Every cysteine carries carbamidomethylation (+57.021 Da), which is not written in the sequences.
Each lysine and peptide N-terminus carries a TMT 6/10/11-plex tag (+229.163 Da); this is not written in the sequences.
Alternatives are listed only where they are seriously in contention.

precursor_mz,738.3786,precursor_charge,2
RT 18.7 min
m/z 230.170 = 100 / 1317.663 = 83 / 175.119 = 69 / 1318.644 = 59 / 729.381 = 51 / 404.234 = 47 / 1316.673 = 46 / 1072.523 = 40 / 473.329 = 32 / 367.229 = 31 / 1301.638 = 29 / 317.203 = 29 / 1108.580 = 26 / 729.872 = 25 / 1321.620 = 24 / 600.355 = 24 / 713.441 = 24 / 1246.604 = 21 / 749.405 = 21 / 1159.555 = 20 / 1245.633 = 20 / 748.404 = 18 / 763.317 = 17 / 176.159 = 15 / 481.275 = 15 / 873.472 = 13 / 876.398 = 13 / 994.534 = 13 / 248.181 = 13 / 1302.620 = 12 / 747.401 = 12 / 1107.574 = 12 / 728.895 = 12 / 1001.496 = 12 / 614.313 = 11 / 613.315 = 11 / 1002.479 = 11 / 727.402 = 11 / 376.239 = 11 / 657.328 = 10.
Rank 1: SSPVICAGGQDR [99%]
Mods: only the fixed ones
Chemical formula: C57[13C]4H103N18[15N]O21S
Intensity explained: 48%
Species: Rattus norvegicus
Peptide ends: one end was not made by the enzyme
Residues whose order the peaks leave open: P3-V4, A7-D11
Labelled peaks:
y(1)	175.119
y(7)	763.317
y(8)	876.398
y(10)	1072.523
y(11)	1159.555
b(1)	317.203
b(2)	404.234
b(4)	600.355
b(5)	713.441
b(6)	873.472
b(11)	1301.638
a(2)	376.239
precursor-H2O²⁺	729.381
precursor-NH3²⁺	729.872
cleaved tag	230.170

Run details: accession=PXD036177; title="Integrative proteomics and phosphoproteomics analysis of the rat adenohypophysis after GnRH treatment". Organism(s): Rattus norvegicus. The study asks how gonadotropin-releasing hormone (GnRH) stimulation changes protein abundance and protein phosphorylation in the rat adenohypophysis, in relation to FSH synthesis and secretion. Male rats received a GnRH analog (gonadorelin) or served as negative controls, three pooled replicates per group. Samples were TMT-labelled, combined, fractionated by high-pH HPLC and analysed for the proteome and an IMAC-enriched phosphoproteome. The sample: material: adenohypophysis; multiplexed conditions: negative control and GnRH (gonadorelin) treated. The sample was digested using trypsin. Peptides were fragmented with HCD and the spectra were recorded on Q Exactive HF.